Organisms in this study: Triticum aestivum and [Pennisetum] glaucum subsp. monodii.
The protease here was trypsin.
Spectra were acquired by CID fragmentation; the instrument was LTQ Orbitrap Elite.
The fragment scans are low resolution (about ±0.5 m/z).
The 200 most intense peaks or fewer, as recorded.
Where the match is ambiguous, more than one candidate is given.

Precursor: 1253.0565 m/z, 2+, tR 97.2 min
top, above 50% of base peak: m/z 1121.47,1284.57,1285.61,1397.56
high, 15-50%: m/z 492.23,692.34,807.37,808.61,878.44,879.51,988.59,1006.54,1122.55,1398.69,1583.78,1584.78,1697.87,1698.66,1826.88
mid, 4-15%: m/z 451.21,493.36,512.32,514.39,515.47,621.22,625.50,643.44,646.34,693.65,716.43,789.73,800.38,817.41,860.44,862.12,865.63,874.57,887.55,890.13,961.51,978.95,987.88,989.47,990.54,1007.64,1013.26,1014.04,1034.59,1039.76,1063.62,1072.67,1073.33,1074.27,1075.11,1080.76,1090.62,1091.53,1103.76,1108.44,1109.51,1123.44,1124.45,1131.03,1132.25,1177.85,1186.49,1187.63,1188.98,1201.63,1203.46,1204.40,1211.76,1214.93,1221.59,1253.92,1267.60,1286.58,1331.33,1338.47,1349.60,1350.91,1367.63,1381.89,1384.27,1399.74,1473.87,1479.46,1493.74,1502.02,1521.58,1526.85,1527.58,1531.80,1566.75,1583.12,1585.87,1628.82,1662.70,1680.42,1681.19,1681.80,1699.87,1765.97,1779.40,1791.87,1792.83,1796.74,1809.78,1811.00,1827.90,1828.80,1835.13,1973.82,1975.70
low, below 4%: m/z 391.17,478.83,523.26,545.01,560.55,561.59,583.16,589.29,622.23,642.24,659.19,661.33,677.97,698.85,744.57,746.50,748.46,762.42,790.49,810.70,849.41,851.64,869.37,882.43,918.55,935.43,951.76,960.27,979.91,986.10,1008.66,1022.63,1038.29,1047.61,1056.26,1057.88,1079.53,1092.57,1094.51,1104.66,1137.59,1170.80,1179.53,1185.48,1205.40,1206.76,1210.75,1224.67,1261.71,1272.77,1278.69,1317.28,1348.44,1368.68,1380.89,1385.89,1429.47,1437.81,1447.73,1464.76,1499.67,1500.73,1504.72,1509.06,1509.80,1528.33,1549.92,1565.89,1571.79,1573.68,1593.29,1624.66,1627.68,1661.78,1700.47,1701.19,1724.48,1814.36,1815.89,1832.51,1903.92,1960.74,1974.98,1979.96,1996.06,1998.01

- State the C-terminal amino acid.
  Arginine [R].

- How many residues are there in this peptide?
  Peptide length = 22 residues.

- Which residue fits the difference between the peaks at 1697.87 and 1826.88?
  Delta = 129.01; match: glutamate (E) (residue mass 129.04).

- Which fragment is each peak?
  y4 = 492.23, y5 +E = 621.22, y6 +A = 692.34, y7 +D = 807.37, y8 +A = 878.44, y9 +Q = 1006.54, y10 +D = 1121.47, y11 +Y = 1284.57, y12 +I = 1397.56, y14 +GE = 1583.78, y15 +N = 1697.87, y16 +E = 1826.88, y17 +F = 1973.82, b10 = 1108.44, b11 +I = 1221.59, b13 +YD = 1499.67, b14 +Q = 1627.68, y8-H2O = 860.44, y9-H2O = 988.59, b6-H2O = 661.33, b10-NH3 = 1091.53, b11-H2O = 1203.46, b12-NH3 = 1367.63, b15-NH3 = 1681.80, b16-NH3 = 1796.74, y5 isotope = 622.23, y8 isotope = 879.51, y9 isotope = 1007.64, b10-NH3 isotope = 1092.57, y10 isotope = 1122.55, y11 isotope = 1285.61, b12-NH3 isotope = 1368.68, y12 isotope = 1398.69, b13 isotope = 1500.73, y14 isotope = 1584.78, y16 isotope = 1827.90, y17 isotope = 1974.98

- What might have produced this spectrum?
  * EDISSFENGEIYDQADAEGFIR | firm

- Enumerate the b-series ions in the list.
  b10, b11, b13 and b14.

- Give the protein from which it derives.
  argininosuccinate synthase (LOC123054635, A0A3B5Y2C2, Triticum aestivum), residues 438 to 459 (shared; other genes: 2).